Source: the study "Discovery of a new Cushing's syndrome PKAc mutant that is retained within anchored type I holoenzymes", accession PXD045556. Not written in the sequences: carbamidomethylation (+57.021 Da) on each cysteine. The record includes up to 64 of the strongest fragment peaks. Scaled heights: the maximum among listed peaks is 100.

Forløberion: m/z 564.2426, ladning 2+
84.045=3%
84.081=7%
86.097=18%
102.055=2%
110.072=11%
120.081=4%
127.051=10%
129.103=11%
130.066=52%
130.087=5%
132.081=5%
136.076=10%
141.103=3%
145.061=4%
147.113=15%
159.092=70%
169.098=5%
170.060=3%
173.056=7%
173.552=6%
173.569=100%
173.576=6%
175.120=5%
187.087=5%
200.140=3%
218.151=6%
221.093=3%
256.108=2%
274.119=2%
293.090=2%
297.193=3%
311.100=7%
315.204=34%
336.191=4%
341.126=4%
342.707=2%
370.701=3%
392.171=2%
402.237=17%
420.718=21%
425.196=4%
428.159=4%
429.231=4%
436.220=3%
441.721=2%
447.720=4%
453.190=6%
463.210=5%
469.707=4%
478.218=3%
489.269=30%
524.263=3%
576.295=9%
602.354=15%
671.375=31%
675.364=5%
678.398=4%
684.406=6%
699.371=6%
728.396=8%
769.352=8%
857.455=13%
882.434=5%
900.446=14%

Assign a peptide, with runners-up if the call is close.
GDWS(+79.97)LSSPAK
Conf.: secure
Other possibilities: none found

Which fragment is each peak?
- 147.113: y1
- 218.151: y2
- 315.204: y3
- 402.237: y4
- 489.269: y5
- 602.354: y6
- 769.352: y7
- 478.218: y8^2
- 173.056: b2
- 129.103: y1-18
- 130.087: y1-17
- 200.140: y2-18
- 297.193: y3-18
- 671.375: y7-98
- 336.191: y7-98^2
- 857.455: y8-98
- 429.231: y8-98^2
- 469.707: y8-17^2
- 341.126: b3-18
- 428.159: b4-98
- 145.061: a2
- 141.103: int(PA-28)
- 169.098: int(PA)
- 84.081: imm K-17
- 86.097: imm L/I
- 159.092: imm W

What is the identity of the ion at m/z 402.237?
You are looking at y4 at m/z 402.237, which corresponds to the last 4 residues (SPAK), charge 1+.